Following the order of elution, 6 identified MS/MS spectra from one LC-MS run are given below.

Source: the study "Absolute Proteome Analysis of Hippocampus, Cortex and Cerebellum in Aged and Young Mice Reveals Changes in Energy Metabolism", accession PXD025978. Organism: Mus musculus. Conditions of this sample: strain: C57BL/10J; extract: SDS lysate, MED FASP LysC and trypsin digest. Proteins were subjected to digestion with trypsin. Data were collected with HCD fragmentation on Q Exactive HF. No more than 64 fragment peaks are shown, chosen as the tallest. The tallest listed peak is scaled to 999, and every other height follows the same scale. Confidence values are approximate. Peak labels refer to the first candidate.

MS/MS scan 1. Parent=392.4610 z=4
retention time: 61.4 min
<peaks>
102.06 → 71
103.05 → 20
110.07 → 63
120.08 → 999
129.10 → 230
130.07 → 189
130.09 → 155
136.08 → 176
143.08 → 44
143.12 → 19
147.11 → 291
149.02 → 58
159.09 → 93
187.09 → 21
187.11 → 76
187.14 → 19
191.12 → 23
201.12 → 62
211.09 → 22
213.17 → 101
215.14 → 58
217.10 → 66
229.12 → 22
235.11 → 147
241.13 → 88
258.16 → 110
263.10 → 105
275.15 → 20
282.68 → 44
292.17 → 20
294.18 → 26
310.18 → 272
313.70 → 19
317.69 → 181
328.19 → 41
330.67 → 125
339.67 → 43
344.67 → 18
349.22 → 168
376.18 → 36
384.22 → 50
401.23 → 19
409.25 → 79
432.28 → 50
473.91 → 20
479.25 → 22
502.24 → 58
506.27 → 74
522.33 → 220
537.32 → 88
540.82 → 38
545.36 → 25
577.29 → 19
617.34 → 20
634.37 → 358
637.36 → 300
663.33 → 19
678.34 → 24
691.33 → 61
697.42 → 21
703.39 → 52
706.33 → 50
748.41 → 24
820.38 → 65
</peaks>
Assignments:
147.11: y1 +K
537.32: y4 +FRS
634.37: y5 +P
317.69: y5++
748.41: y6 +N
129.10: y1-H2O
130.09: y1-NH3
617.34: y5-NH3
215.14: a2
401.23: int(PFR)
577.29: int(YRAW)
102.06: Imm-E
120.08: Imm-F
136.08: Imm-Y
159.09: Imm-W
Match: IEYRAWNPFRSK (85%)
Precursor error: +2.9 ppm | Share of listed intensity explained: 46% | Measured neutral mass: 1565.815 Da | Order taken from the database: I1-W6, F9-S11

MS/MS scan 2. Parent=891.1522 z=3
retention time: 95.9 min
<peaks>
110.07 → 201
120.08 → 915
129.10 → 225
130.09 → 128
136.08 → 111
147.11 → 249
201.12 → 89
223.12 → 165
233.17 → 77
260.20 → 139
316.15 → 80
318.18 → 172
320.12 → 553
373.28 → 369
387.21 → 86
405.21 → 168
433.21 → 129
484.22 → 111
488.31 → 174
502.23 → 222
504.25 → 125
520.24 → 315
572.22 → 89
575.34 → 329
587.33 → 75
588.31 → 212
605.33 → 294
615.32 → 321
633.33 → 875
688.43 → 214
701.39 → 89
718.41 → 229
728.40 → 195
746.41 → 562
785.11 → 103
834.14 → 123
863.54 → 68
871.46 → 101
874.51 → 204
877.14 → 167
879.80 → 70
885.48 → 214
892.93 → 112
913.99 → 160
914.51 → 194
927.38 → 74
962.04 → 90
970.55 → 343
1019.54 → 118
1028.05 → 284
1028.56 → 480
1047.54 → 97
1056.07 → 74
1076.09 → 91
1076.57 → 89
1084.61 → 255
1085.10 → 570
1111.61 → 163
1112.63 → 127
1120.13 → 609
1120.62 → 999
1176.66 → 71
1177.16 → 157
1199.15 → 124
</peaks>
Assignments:
147.11: y1 +K
885.48: y15++
913.99: y16++ +G
970.55: y17++ +L
1028.05: y18++ +D
1084.61: y19++ +L
1120.13: y20++ +A
1176.66: y21++ +I
320.12: b3 +GDF
433.21: b4 +I
504.25: b5 +A
129.10: y1-H2O
130.09: y1-NH3
962.04: y17-NH3++
1019.54: y18-NH3++
1076.09: y19-NH3++
1111.61: y20-NH3++
405.21: a4
110.07: Imm-H
120.08: Imm-F
1085.10: y19++ isotope
1120.62: y20++ isotope
1177.16: y21++ isotope
Match: GDFIALDLGGSSFRILRVQVNHEK (90%)
Precursor error: +4.0 ppm | Share of listed intensity explained: 47% | Measured neutral mass: 2670.435 Da | Order taken from the database: G1-F3, G10-E23

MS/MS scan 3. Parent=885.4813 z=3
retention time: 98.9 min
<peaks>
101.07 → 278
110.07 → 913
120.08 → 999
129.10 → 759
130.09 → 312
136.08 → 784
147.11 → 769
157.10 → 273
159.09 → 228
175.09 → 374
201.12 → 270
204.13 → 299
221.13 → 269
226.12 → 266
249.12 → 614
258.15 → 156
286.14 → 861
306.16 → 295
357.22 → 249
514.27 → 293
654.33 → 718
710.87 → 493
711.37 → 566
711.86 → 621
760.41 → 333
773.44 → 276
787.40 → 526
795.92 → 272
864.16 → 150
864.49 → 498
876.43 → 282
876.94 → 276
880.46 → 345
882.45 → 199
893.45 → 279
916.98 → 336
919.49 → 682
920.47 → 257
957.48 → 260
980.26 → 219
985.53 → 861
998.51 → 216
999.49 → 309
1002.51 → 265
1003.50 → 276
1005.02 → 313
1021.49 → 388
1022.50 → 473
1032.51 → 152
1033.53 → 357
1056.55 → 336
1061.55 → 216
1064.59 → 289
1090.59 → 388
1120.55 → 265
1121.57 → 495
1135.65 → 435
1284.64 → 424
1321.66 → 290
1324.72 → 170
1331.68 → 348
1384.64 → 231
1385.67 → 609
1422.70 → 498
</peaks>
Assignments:
147.11: y1 +K
1064.59: y9
1135.65: y10 +A
957.48: b8
1056.55: b9 +V
654.33: b11++ +HN
710.87: b12++ +L
760.41: b13++ +V
795.92: b14++ +A
916.98: b16++ +IE
1090.59: b19++ +LAY
129.10: y1-H2O
130.09: y1-NH3
787.40: b14-NH3++
864.16: p-CH4SO+++
110.07: Imm-H
136.08: Imm-Y
711.37: b12++ isotope
Match: RLPVTNEM[+15.9949]VHNLVAIELAYINTK (90%)
Precursor error: -1.5 ppm | Share of listed intensity explained: 34% | Measured neutral mass: 2653.422 Da | Order taken from the database: R1-M8, H10-N11, I15-E16, L17-Y19, I20-T22

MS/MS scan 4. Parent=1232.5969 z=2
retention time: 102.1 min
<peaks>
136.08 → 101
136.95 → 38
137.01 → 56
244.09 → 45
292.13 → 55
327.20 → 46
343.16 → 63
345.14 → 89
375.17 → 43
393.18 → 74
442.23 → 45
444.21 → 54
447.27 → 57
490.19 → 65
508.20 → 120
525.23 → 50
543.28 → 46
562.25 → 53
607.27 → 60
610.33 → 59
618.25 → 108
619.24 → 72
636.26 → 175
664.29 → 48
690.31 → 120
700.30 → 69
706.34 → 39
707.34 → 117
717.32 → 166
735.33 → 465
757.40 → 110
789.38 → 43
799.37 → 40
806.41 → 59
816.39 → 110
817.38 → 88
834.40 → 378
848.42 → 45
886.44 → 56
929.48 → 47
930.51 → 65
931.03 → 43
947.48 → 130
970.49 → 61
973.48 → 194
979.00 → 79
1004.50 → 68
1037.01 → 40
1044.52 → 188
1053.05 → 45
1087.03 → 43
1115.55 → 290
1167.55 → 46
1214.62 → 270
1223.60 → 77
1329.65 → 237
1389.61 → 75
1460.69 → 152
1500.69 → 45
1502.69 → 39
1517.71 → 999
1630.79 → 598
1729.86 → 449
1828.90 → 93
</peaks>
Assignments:
447.27: y4
610.33: y5 +Y
757.40: y6 +F
886.44: y7 +E
973.48: y8 +S
1044.52: y9 +A
1115.55: y10 +A
1214.62: y11 +V
1329.65: y12 +D
1460.69: y13 +M
1517.71: y14 +G
1630.79: y15 +I
1729.86: y16 +V
979.00: y18++ +QV
1087.03: y20++ +TD
292.13: b3 +AGY
393.18: b4 +T
508.20: b5 +D
636.26: b6 +Q
735.33: b7 +V
834.40: b8 +V
947.48: b9 +I
1004.50: b10 +G
1500.69: y14-NH3
970.49: y18-NH3++
375.17: b4-H2O
490.19: b5-H2O
618.25: b6-H2O
619.24: b6-NH3
717.32: b7-H2O
816.39: b8-H2O
817.38: b8-NH3
929.48: b9-H2O
707.34: a7
806.41: a8
1223.60: p-H2O++
244.09: int(DQ)
327.20: int(QVV)
343.16: int(DQV)
345.14: int(TDQ)
442.23: int(DQVV)
444.21: int(TDQV)
136.08: Imm-Y
Match: AGYTDQVVIGMDVAASEFYRSGK (99%)
Precursor error: +2.1 ppm | Share of listed intensity explained: 85% | Measured neutral mass: 2463.179 Da | Order taken from the database: A1-Y3, R20-K23

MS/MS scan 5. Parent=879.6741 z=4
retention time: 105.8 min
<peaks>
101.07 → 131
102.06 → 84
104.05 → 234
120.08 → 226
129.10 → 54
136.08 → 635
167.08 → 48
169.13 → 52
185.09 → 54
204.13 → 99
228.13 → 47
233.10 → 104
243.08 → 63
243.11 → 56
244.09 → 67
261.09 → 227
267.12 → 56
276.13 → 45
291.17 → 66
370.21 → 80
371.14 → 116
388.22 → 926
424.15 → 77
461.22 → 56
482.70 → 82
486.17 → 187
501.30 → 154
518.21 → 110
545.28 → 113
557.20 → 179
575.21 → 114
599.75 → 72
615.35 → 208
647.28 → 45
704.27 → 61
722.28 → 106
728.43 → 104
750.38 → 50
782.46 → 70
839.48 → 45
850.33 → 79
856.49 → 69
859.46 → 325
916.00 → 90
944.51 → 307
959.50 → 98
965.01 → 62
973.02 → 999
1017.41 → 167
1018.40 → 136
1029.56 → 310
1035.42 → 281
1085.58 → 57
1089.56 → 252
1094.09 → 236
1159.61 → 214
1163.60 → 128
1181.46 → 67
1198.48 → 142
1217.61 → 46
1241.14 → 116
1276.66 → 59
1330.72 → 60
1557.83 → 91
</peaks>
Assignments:
204.13: y2 +GK
291.17: y3 +S
388.22: y4 +P
501.30: y5 +L
615.35: y6 +N
728.43: y7 +L
856.49: y8 +Q
959.50: y9 +C
1163.60: y11 +GF
1276.66: y12 +L
859.46: y16++
916.00: y17++ +L
944.51: y18++ +G
973.02: y19++ +G
1029.56: y20++ +L
1094.09: y21++ +E
1159.61: y22++ +M
1241.14: y23++ +Y
261.09: b2 +EM
575.21: b5 +QDA
722.28: b6 +F
1035.42: b9 +QNA
1198.48: b10 +Y
129.10: y1-H2O
370.21: y4-H2O
1085.58: y21-NH3++
243.08: b2-H2O
371.14: b3-H2O
486.17: b4-H2O
557.20: b5-H2O
704.27: b6-H2O
1017.41: b9-H2O
1018.40: b9-NH3
1181.46: b10-NH3
102.06: a1
233.10: a2
167.08: int(PS-H2O)
185.09: int(PS)
228.13: int(LN)
243.11: int(QN)
244.09: int(QD)
276.13: int(FQ)
424.15: int(YME)
461.22: int(AFQN)
101.07: Imm-Q
104.05: Imm-M
120.08: Imm-F
136.08: Imm-Y
Match: EMQDAFQNAYMELGGLGERVLGFCQLNLPSGK (99%)
Precursor error: -0.3 ppm | Share of listed intensity explained: 87% | Measured neutral mass: 3514.667 Da | Order taken from the database: E1-M2, Q3-A5, Q7-A9, G17-V20, G22-F23, G31-K32

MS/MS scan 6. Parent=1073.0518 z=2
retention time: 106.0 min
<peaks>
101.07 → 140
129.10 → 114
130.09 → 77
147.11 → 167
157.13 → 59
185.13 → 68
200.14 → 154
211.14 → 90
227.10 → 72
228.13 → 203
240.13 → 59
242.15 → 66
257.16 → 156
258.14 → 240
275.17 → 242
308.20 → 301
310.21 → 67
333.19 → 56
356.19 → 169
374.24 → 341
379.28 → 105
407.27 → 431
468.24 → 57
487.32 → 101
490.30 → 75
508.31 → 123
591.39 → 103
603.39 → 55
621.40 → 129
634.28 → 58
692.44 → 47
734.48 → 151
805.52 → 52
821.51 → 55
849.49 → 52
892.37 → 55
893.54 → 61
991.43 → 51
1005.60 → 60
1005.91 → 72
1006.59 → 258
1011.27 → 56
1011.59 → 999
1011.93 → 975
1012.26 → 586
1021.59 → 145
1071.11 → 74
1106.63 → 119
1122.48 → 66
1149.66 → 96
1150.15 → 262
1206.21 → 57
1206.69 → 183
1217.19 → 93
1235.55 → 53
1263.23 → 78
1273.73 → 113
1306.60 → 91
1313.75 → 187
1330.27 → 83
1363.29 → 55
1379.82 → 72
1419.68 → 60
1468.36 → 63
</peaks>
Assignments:
147.11: y1 +K
333.19: y2 +W
634.28: y5 +GED
892.37: y7 +EE
991.43: y8 +V
1122.48: y9 +M
1235.55: y10 +L
1306.60: y11 +A
1419.68: y12 +I
228.13: b2 +NI
356.19: b3 +Q
129.10: y1-H2O
130.09: y1-NH3
1006.59: b10-NH3
200.14: a2
101.07: Imm-Q
Match: NIQLGSLIALMVEEGEDWK (99%)
Precursor error: +3.1 ppm | Share of listed intensity explained: 19% | Measured neutral mass: 2144.089 Da | Order taken from the database: N1-I2, L4-L7, G15-D17
Probable second peptide in the scan: LAPPLVTLLSAEPELQYVALRNINLIVQK (3+), giving b2 185.13, y2 275.17, y3 374.24, y4 487.32, b6 591.39, b7 692.44, b8 805.52